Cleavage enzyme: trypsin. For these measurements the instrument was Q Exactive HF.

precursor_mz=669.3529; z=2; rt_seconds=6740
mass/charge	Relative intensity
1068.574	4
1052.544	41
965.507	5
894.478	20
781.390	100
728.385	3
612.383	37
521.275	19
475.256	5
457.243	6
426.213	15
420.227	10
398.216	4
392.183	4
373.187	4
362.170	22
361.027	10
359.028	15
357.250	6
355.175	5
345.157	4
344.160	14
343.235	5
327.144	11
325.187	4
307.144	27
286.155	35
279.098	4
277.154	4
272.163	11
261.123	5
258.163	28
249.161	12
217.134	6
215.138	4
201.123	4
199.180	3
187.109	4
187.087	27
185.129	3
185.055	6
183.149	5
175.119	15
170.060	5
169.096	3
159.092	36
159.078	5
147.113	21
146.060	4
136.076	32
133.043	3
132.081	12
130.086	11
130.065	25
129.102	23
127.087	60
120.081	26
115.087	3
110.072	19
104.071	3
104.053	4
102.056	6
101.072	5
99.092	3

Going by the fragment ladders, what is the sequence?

In neutral form, the 2+ precursor at m/z 669.3529 has a mass of 1336.691 Da.

y ions: C-terminus first, starting mass water plus a proton (19.018):
y1 147.113: +128.095 = K
y2 307.144: +160.031 = C(+57.02)
y3 420.227: +113.083 = L/I
y4 521.275: +101.048 = T
y6 781.390: +260.115 = possibly L/I + M(+15.99), or P + Y (order not shown)
y7 894.478: +113.088 = L/I
y8 965.507: +71.029 = A
y9 1052.544: +87.037 = S
Gap from the last y ion to MH+: 285.15 = possibly E + R, or V + W (order not shown)

In the b series, reading runs from the N-terminus and begins at a proton (1.007):
b2 286.155: +285.148 = possibly E + R, or V + W (order not shown)
b3 373.187: +87.032 = S

Putting the steps together: <285.148>SAL<260.115>TLC(cam)K. This is not a full sequence. L stands for leucine or isoleucine, which have the same mass.

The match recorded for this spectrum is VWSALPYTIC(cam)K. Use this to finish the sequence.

VW accounts for the 285.148 gap (calc. 285.148).
PY accounts for the 260.115 gap (calc. 260.116).
Calculated mass 1336.685 Da; observed 1336.691 Da.

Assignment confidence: very high, 99%
What each peak is: 129.102 y1-H2O | 130.086 y1-NH3 | 133.043 Imm-C(cam) | 136.076 Imm-Y | 147.113 y1 | 159.078 internal-SA | 159.092 Imm-W | 185.129 internal-AL | 215.138 internal-TI | 258.163 a2 | 261.123 internal-PY | 272.163 internal-SAL | 286.155 b2 | 307.144 y2 | 327.144 internal-WSA-H2O | 344.160 internal-PYT-H2O | 345.157 internal-WSA | 355.175 b3-H2O | 362.170 internal-PYT | 373.187 b3 | 420.227 y3 | 426.213 b4-H2O | 475.256 internal-LPYT | 521.275 y4 | 781.390 y6 | 894.478 y7 | 965.507 y8 | 1052.544 y9